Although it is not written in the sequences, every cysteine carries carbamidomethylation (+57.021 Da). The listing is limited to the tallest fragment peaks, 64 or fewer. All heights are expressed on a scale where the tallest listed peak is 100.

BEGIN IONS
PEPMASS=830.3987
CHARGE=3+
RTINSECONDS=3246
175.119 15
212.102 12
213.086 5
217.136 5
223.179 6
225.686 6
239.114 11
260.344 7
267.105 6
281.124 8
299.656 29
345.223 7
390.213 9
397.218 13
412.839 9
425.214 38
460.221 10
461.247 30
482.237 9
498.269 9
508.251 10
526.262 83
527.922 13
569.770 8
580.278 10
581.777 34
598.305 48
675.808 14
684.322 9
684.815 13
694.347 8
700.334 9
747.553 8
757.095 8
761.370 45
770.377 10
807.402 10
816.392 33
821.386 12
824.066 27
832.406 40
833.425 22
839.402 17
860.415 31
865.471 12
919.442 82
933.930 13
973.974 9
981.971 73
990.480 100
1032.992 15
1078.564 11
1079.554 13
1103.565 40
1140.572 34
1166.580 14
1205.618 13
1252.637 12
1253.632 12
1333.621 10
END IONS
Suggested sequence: SSLHTPFSPNSETLASAYHANTR as its M+1 isotope
Match probability: 85%
Could also be: SSLHTPFSPN[+0.9840]SETLASAYHANTR, probability 5%
Formula: C107H162N32O37
Monoisotopic mass: 2487.1779 Da
Matched intensity: 64%
Protein: Transcription factor 20 (TCF20, Q9UGU0)
Organism: Homo sapiens
Neutral mass: 2488.174 Da (M+1 peak)
Order not shown by the fragments: S1-H4, P6-F7, P9-T13, N21-T22
Marked peaks for the first candidate: y9 at 990.480; b5 at 526.262; y8 at 919.442; y18++ at 981.971; y5 at 598.305; y6 at 761.370; y10 at 1103.565; y7 at 832.406; b4 at 425.214; y15++ at 816.392; y4 at 461.247; y5++ at 299.656; precursor-H2O+++ at 824.066; b8-H2O at 839.402; y1 at 175.119; a4 at 397.218; int PN at 212.102; int HT at 239.114; b5-H2O at 508.251; b7 at 770.377; y8++ at 460.221; a5 at 498.269; y3 at 390.213; b13-H2O++ at 684.322

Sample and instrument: The analysed material came from Homo sapiens. Digestion: trypsin. Fragmented by HCD.